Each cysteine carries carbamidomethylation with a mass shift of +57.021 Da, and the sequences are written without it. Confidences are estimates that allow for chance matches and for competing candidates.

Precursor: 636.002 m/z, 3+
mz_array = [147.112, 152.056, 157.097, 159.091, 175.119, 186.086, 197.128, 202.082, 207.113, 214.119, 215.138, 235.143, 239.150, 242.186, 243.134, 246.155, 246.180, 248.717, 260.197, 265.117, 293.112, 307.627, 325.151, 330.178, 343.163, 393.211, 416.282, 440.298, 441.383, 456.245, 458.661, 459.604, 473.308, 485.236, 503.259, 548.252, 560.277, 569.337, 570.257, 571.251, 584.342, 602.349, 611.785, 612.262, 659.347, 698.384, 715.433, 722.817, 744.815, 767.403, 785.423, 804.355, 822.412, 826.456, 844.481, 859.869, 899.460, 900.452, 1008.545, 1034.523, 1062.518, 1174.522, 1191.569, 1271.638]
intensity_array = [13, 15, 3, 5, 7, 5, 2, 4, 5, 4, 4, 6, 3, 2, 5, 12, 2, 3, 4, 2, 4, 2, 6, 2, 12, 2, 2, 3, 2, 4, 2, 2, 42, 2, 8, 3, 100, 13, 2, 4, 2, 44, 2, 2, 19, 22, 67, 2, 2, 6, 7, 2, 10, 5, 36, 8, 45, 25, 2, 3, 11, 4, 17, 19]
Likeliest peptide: VRALEESNYELEGK[+27.9949]IK [0.90]
PTMs: formylation on K14
Calculated mass: 1904.9844 Da
Cleavages seen: 12 of 15
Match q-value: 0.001
Protein match: Keratin, type I cytoskeletal 10 (KRT10, P13645)
Position in protein: 164-179
Organism: Homo sapiens
Residues the ladder does not order: V1-L4
Marked peaks:
| m/z | ion |
|---|---|
| 715.433 | y6 |
| 899.460 | b8 |
| 602.349 | y5 |
| 473.308 | y4 |
| 844.481 | y7 |
| 698.384 | b6 |
| 1191.569 | b10 |
| 147.112 | y1 |
| 569.337 | b5 |
| 343.163 | internal EGK[+27.9949] |
| 1062.518 | b9 |
| 785.423 | b7 |
| 325.151 | internal EGK[+27.9949]-H2O |
| 767.403 | b7-H2O |
| 826.456 | y7-H2O |
| 243.134 | internal LE |
| 293.112 | internal YE |
| 202.082 | internal SN |
| 1174.522 | b10-NH3 |
| 215.138 | internal LE-CO |
| 456.245 | internal LEGK[+27.9949] |
| 260.197 | y2 |
| 214.119 | internal GK[+27.9949] |
| 239.150 | b2-NH3 |
| 440.298 | b4 |
| 1034.523 | a9 |
| 584.342 | y5-H2O |
| 242.186 | y2-H2O |
| 416.282 | y3 |
| 393.211 | b7^2 |
| 265.117 | internal YE-CO |

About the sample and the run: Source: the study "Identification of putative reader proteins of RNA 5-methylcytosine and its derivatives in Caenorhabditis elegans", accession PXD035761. Sample: Caenorhabditis elegans. The sample: material: whole worm lysate, RNA bait pulldown; time: gravid adult; medium: NGM plates with E. coli HB101. enzyme=trypsin. Acquisition was done on Q Exactive. Fragment m/z values are singly charged equivalents where a charge could be assigned, and as recorded otherwise.